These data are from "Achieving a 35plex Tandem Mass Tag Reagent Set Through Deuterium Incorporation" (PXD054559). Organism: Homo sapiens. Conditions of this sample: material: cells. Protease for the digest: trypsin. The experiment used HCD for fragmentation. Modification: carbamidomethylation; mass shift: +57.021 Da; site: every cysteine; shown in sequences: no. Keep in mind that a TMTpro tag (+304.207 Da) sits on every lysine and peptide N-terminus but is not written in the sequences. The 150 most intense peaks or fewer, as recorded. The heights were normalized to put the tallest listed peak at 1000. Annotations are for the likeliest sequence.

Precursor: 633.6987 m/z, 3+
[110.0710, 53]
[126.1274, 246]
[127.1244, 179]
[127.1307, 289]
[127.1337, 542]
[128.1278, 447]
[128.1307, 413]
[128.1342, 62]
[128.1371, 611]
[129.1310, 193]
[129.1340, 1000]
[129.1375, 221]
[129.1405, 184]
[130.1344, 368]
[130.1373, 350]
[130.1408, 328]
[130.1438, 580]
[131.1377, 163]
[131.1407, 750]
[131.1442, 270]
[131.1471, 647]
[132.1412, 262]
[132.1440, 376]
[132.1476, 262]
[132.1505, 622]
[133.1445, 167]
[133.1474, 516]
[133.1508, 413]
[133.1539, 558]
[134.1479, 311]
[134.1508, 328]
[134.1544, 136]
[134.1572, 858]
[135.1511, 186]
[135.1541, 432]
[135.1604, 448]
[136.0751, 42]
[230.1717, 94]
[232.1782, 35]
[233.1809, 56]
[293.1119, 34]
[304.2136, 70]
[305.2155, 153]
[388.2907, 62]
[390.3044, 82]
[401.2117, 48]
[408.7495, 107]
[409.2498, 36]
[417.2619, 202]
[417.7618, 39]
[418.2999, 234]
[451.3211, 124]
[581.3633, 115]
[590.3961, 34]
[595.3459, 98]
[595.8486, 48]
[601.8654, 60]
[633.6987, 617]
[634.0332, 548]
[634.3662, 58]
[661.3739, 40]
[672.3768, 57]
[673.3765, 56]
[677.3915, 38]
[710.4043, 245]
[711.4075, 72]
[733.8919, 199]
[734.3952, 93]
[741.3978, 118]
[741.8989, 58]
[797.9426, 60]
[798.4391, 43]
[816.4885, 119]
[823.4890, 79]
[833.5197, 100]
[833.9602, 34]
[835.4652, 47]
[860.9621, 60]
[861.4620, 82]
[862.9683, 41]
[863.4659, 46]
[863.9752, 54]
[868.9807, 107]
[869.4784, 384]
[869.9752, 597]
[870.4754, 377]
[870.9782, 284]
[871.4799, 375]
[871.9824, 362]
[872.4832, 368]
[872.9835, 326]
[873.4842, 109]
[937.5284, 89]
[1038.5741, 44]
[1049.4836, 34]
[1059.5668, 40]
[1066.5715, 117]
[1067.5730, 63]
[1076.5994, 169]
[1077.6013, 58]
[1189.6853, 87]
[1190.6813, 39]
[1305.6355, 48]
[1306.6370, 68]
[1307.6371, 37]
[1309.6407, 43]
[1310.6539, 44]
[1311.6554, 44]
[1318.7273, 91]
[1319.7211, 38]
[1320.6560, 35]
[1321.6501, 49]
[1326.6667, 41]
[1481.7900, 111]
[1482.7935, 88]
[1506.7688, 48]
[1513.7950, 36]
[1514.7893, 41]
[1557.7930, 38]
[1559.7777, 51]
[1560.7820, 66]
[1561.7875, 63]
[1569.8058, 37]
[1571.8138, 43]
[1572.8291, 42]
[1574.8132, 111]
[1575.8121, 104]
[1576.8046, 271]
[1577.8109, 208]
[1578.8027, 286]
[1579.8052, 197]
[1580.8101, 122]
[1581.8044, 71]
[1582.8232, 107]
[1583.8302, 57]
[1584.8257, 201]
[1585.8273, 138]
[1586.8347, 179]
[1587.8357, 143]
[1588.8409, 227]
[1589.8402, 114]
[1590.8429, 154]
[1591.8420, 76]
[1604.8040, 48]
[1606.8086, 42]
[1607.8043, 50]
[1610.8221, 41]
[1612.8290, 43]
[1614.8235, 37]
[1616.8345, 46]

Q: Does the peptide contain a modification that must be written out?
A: No modifications to list.

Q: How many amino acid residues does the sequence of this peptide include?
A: It contains 11 residues.

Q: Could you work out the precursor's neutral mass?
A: 1898.074 Da, from (m/z − 1.00728) × 3.

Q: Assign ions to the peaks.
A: y1 = 451.3211 | y2(2+) = 304.2136 | y4 = 833.5197 | y4(2+) = 417.2619 | y7 = 1076.5994 | y8 = 1189.6853 | y8(2+) = 595.3459 | y9 = 1318.7273 | y10 = 1481.7900 | y10(2+) = 741.3978 | b1 = 418.2999 | b2 = 581.3633 | b3 = 710.4043 | b4 = 823.4890 | b6 = 937.5284 | b7 = 1066.5715 | y2-NH3 = 590.3961 | y4-NH3 = 816.4885 | y4-NH3(2+) = 408.7495 | y7-NH3 = 1059.5668 | a1 = 390.3044 | a7 = 1038.5741 | parent(3+) = 633.6987 | immonium Y = 136.0751 | whole tag = 305.2155 | tag reporter = 126.1274 | tag reporter = 127.1244 | tag reporter = 127.1307 | tag reporter = 127.1337 | tag reporter = 128.1278 | tag reporter = 128.1307 | tag reporter = 128.1342 | tag reporter = 128.1371 | tag reporter = 129.1310 | tag reporter = 129.1340 | tag reporter = 129.1375 | tag reporter = 129.1405 | tag reporter = 130.1344 | tag reporter = 130.1373 | tag reporter = 130.1408 | tag reporter = 130.1438 | tag reporter = 131.1377 | tag reporter = 131.1407 | tag reporter = 131.1442 | tag reporter = 131.1471 | tag reporter = 132.1412 | tag reporter = 132.1440 | tag reporter = 132.1476 | tag reporter = 132.1505 | tag reporter = 133.1445 | tag reporter = 133.1474 | tag reporter = 133.1508 | tag reporter = 133.1539 | tag reporter = 134.1479 | tag reporter = 134.1508 | tag reporter = 134.1544 | tag reporter = 134.1572 | tag reporter = 135.1511 | tag reporter = 135.1541 | tag reporter = 135.1604 | y4-NH3(2+) 13C = 409.2498 | y4(2+) 13C = 417.7618 | y8(2+) 13C = 595.8486 | parent(3+) 13C = 634.0332 | parent(3+) 13C2 = 634.3662 | b3 13C = 711.4075 | y10(2+) 13C = 741.8989 | b7 13C = 1067.5730 | y7 13C = 1077.6013 | y8 13C = 1190.6813 | y9 13C = 1319.7211 | y10 13C = 1482.7935

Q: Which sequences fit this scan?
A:
  LYELGGEPERK (99%)